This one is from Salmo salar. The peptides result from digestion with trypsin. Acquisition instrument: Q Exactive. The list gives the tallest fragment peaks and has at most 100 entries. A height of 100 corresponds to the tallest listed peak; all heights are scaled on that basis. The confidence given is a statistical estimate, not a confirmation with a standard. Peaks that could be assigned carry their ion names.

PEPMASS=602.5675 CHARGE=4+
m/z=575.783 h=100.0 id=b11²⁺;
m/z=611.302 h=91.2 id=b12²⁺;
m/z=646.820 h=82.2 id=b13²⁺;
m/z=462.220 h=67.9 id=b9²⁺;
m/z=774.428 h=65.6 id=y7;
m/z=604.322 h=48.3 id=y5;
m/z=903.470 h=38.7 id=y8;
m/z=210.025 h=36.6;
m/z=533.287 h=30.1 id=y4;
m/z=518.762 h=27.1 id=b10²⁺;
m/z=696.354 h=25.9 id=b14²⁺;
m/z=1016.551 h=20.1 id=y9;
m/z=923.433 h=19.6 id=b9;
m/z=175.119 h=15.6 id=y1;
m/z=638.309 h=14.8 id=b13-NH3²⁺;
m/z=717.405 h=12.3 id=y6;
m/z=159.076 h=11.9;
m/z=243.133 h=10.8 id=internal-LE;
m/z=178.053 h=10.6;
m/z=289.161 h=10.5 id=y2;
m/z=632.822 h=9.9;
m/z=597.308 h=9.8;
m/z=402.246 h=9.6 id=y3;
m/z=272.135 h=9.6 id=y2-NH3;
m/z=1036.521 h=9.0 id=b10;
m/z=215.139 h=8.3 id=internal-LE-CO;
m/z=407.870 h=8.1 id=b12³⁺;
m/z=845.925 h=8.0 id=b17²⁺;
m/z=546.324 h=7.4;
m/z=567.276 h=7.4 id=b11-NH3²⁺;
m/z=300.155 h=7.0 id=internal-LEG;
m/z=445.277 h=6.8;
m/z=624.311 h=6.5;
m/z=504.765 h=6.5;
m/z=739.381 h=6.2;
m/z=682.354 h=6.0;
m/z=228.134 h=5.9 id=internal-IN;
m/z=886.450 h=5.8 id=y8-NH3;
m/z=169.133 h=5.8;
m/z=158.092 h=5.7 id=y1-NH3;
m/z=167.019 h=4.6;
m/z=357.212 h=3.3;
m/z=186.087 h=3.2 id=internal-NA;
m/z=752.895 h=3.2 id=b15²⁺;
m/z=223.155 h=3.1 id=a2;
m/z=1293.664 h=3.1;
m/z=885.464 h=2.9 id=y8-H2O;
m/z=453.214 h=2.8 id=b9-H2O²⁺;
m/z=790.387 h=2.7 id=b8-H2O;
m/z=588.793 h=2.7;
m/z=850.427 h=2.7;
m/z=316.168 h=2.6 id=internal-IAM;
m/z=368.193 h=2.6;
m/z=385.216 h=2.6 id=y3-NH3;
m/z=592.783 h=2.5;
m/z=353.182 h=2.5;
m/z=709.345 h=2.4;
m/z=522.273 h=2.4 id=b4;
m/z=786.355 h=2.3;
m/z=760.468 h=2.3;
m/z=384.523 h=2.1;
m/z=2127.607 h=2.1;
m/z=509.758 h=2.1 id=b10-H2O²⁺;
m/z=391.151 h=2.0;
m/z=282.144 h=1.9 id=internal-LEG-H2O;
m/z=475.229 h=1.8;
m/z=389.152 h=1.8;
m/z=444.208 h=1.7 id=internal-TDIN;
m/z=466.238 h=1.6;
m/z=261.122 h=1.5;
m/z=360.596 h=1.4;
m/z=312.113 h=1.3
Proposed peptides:
1) HIRDGGATDINAAVLEGIAMLNR | 99%
Modified residues: none; Molecular formula: C101H171N33O33S; Theoretical neutral mass: 2406.2438 Da; Mass error: -1.2 ppm; Share of listed intensity explained: 82%; Bond coverage: 15 of 22; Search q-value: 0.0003; Species: Salmo salar; Observed mass: 2406.241 Da